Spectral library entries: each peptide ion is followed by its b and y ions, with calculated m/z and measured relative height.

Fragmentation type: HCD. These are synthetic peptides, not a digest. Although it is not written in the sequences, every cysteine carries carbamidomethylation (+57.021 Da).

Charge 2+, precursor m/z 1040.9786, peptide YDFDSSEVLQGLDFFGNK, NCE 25
318.177 28 y3
465.246 22 y4
612.314 22 y5
628.225 15 b5
727.341 20 y6
897.446 75 y8
943.368 14 b8
1025.505 44 y9
1056.452 25 b9
1138.589 100 y10
1237.658 48 y11
1366.700 14 y12
1453.732 26 y13
1655.791 21 y15

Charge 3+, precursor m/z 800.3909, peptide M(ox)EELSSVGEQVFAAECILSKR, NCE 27
175.119 4 y1
277.085 30 b2
390.246 5 y3
406.128 34 b3
503.330 1 y4
519.212 15 b4
597.819 4 y10++
606.244 4 b5
647.353 2 y11++
711.382 5 y12++
775.903 2 y13++
776.445 3 y6
792.344 2 b7
804.414 45 y14++
853.948 23 y15++
897.464 40 y16++
905.487 5 y7
940.980 100 y17++
976.524 10 y8
997.522 58 y18++
1047.562 10 y9
1062.044 42 y19++
1126.565 7 y20++
1194.630 17 y10
1293.698 2 y11

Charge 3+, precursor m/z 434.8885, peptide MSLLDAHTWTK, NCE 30
147.113 70 y1
219.080 15 b2
248.160 14 y2
372.195 27 y6++
429.709 32 y7++
434.240 22 y3
435.213 91 b8++
486.251 98 y8++
535.287 51 y4
542.793 45 y9++
586.309 46 y10++
672.346 40 y5
743.383 37 y6
858.410 100 y7
971.495 84 y8

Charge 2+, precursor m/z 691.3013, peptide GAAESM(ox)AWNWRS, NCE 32
106.050 1 y1
129.066 32 b2
200.103 54 b3
262.151 29 y2
329.146 13 b4
448.230 41 y3
483.716 4 y7++
527.232 4 y8++
562.273 86 y4
627.272 2 y10++
634.250 5 b7
748.353 100 y5
819.390 99 y6
966.425 31 y7
1053.457 60 y8
1182.500 13 y9
1253.537 4 y10

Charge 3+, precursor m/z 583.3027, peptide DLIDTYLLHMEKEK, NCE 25
147.113 1 y1
229.118 24 b2
276.155 1 y2
342.202 4 b3
401.200 1 y6++
404.250 1 y3
457.229 1 b4
457.742 1 y7++
514.284 2 y8++
533.293 1 y4
558.277 1 b5
595.816 5 y9++
646.339 14 y10++
664.333 1 y5
703.853 72 y11++
760.395 100 y12++
801.392 3 y6
801.398 3 b13++
816.937 1 y13++
914.476 2 y7
1027.560 1 y8

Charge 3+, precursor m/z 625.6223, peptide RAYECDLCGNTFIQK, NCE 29
147.113 14 y1
228.146 2 b2
260.629 6 b4++
275.171 12 y2
340.645 2 b5++
388.255 10 y3
391.209 11 b3
398.158 4 b6++
454.700 2 b7++
484.237 8 y8++
520.251 21 b4
535.324 8 y4
540.779 1 y9++
636.372 8 y5
670.772 5 b11++
680.282 7 b5
750.414 7 y6
795.309 100 b6
800.848 1 b13++
807.436 45 y7
908.393 33 b7
967.467 34 y8
1068.424 5 b8
1080.551 3 y9
1125.445 2 b9
1239.488 1 b10

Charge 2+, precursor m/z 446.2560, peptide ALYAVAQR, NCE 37
175.119 100 y1
185.128 24 b2
303.178 8 y2
348.192 5 b3
374.215 23 y3
473.283 44 y4
544.320 57 y5
707.383 46 y6

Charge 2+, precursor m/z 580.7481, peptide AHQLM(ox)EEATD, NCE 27
134.045 18 y1
209.103 17 b2
235.092 95 y2
306.130 8 y3
337.162 17 b3
363.666 11 b6++
428.187 32 b7++
450.246 14 b4
463.705 28 b8++
514.229 39 b9++
597.281 23 b5
726.324 23 b6
855.367 56 b7
926.404 100 b8

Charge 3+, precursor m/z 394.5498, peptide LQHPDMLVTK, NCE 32
147.113 88 y1
190.108 2 b3++
242.150 6 b2
248.160 100 y2
296.148 18 b5++
347.229 50 y3
361.668 2 b6++
379.209 37 b3
402.220 17 y7++
460.313 18 y4
470.750 10 y8++
591.353 11 y5
706.380 18 y6
722.329 25 b6
803.433 73 y7
835.413 8 b7

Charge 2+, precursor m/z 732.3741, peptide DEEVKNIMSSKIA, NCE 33
203.139 21 y2
245.077 84 b2
331.234 14 y3
358.167 3 b6++
374.119 100 b3
414.709 1 b7++
418.266 7 y4
473.188 25 b4
480.229 1 b8++
496.284 3 y9++
505.298 8 y5
523.745 2 b9++
545.818 2 y10++
601.283 4 b5
610.339 2 y11++
631.308 3 b11++
636.339 8 y6
674.861 3 y12++
687.850 24 b12++
715.326 22 b6
749.423 3 y7
828.410 24 b7
863.466 7 y8
959.450 10 b8
991.560 9 y9
1046.482 7 b9
1090.629 2 y10
1133.514 9 b10
1219.672 1 y11
1261.609 6 b11

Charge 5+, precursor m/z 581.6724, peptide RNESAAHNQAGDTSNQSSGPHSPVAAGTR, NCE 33
175.119 8 y1
202.616 2 y4++
238.135 2 y5++
271.151 2 b2
276.167 3 y2
333.188 26 y3
336.195 11 y7++
336.825 2 b9+++
360.504 2 b10+++
379.511 1 b11+++
379.711 1 y8++
383.683 12 b7++
400.194 4 b3
404.225 33 y4
417.854 2 b12+++
440.705 23 b8++
451.536 7 b13+++
475.262 53 y5
487.226 3 b4
496.767 11 y10++
504.734 62 b9++
525.278 13 y11++
540.253 56 b10++
558.263 8 b5
561.247 9 b16+++
568.794 67 y12++
574.331 8 y6
590.258 2 b17+++
612.310 90 y13++
619.269 2 b18+++
626.277 100 b12++
629.300 20 b6
671.383 61 y7
676.339 16 y14++
676.801 33 b13++
720.317 18 b14++
733.361 16 y15++
758.416 31 y8
766.359 16 b7
776.877 5 y16++
777.338 16 b15++
841.367 2 b16++
880.402 6 b8
895.474 5 y9
992.527 3 y10
1049.549 3 y11
1136.581 2 y12

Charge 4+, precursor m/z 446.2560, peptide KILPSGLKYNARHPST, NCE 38
120.066 72 y1
207.098 38 y2
242.186 27 b2
270.181 1 b5++
304.150 100 y3
355.270 53 b3
372.225 5 b10+++
391.699 2 y7++
415.223 1 y11+++
441.209 6 y4
447.938 3 b12+++
452.323 4 b4
473.230 4 y8++
476.585 18 y13+++
493.625 5 b13+++
514.279 16 y14+++
537.278 21 y9++
593.820 3 y10++
596.377 10 b6
597.310 19 y5
622.331 14 y11++
665.847 31 y12++
668.347 12 y6
671.404 3 b12++
709.461 3 b7
714.373 27 y13++
782.390 26 y7
945.454 42 y8
1073.549 7 y9